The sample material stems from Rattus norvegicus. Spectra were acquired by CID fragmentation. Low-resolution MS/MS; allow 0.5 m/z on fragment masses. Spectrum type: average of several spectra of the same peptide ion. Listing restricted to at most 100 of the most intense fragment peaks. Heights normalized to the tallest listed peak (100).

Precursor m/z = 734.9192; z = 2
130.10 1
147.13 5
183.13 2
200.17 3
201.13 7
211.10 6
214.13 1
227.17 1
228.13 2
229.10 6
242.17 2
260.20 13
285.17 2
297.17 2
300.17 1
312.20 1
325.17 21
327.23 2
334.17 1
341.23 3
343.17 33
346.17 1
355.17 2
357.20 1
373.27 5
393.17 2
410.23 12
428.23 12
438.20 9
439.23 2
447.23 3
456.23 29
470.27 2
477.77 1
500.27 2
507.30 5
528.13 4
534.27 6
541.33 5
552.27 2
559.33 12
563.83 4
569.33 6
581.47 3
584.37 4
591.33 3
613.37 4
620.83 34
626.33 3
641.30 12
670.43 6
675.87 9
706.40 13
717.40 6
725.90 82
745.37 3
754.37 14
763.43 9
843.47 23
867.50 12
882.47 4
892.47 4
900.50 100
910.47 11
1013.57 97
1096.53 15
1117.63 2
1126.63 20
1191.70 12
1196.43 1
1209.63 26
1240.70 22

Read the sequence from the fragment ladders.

The neutral mass of the precursor (m/z 734.9192, 2+) is 1467.824 Da.

The y ladder begins at 19.018 (water plus a proton) and is read from the C-terminus:
y1 147.13: +128.11 = K/Q
y2 260.20: +113.07 = L/I
y3 373.27: +113.07 = L/I
y4 559.33: +186.06 = W
y5 706.40: +147.07 = F
y6 843.47: +137.07 = H
y7 900.50: +57.03 = G
y8 1013.57: +113.07 = L/I
y9 1126.63: +113.06 = L/I
y10 1240.70: +114.07 = N
Gap between the last y ion and the whole peptide (MH+): 228.13 = tentatively D + L/I, or E + V, or M + P, or N + N, order unknown

Start at 1.007 (a proton) and follow the b series from the N-terminus:
b2 229.10: +228.09 = tentatively D + L/I, or E + V, or M + P, or N + N, order unknown
b3 343.17: +114.07 = N
b4 456.23: +113.06 = L/I
b5 569.33: +113.10 = L/I
b6 626.33: +57.00 = G
b7 763.43: +137.10 = H
b8 910.47: +147.04 = F
b9 1096.53: +186.06 = W
b10 1209.63: +113.10 = L/I
Step from the final b ion to the whole peptide (MH+ - H2O): 241.19 = tentatively K/Q + L/I, order unknown

These steps get as far as <228.09>NLLGHFWLL(K/Q), leaving the gaps open. Leu and Ile weigh the same, so both are written L.

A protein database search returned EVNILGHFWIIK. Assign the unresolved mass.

- EV: calculated 228.111, observed 228.09
The peptide's calculated mass is 1467.824 Da.

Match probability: 99%
Annotated peaks: y1 at 147.13 | a2 at 201.13 | b2-H2O at 211.10 | b2 at 229.10 | y2-H2O at 242.17 | y2 at 260.20 | b3-H2O at 325.17 | b3 at 343.17 | y3-H2O at 355.17 | y3 at 373.27 | a4 at 428.23 | b4-H2O at 438.20 | b4 at 456.23 | y8++ at 507.30 | b5-NH3 at 552.27 | y4 at 559.33 | y9++ at 563.83 | b5 at 569.33 | y10++ at 620.83 | b6 at 626.33 | y11++ at 670.43 | y5 at 706.40 | precursor-H2O++ at 725.90 | b7-H2O at 745.37 | b7 at 763.43 | y6 at 843.47 | b8-H2O at 892.47 | y7 at 900.50 | b8 at 910.47 | y8 at 1013.57 | b9 at 1096.53 | y9 at 1126.63 | b10-H2O at 1191.70 | b10 at 1209.63 | y10 at 1240.70